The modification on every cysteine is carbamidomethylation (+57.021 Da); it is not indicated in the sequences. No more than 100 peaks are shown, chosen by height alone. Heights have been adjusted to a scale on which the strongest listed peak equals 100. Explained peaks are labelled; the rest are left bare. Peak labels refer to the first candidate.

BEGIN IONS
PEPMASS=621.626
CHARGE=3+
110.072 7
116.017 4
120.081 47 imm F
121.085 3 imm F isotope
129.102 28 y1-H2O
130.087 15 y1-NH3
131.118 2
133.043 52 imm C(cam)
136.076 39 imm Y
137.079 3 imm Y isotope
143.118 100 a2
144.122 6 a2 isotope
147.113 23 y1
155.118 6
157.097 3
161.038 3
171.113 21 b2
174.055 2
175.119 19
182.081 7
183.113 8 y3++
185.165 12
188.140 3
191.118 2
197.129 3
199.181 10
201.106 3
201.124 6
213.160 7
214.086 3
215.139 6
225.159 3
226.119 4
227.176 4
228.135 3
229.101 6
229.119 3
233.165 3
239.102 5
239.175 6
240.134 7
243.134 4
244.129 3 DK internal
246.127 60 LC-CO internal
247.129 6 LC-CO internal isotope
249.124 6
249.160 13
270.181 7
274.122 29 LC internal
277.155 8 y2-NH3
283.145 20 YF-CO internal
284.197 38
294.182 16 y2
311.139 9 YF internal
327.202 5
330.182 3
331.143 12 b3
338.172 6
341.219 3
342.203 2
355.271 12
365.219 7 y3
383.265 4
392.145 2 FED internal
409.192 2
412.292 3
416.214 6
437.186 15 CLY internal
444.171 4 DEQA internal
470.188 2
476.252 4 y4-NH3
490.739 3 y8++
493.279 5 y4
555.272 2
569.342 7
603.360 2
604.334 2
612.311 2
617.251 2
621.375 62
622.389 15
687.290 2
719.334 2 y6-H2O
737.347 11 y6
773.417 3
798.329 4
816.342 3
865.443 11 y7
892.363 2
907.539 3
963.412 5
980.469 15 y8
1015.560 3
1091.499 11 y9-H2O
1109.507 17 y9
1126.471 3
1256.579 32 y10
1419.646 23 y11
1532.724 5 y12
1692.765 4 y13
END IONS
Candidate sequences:
  GLCLYFEDKDEQAFK (99%)
Chemical formula: C84H123N19O27S
Monoisotopic mass: 1861.8557 Da
Explained intensity: 63%
Neutral mass: 1861.856 Da

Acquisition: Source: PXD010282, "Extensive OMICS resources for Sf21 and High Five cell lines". Species in the dataset: Spodoptera frugiperda and Trichoplusia ni. Conditions of this sample: strain: Sf21; material: cells; extract: tryptic peptides, high pH reversed-phase prefractionated; method: MaxQuant Andromeda peak list, HCD FTMS. The protein sample was treated with trypsin for digestion. These are deconvoluted peaks, so an ion of higher charge, the precursor included, can appear at its 1+ m/z.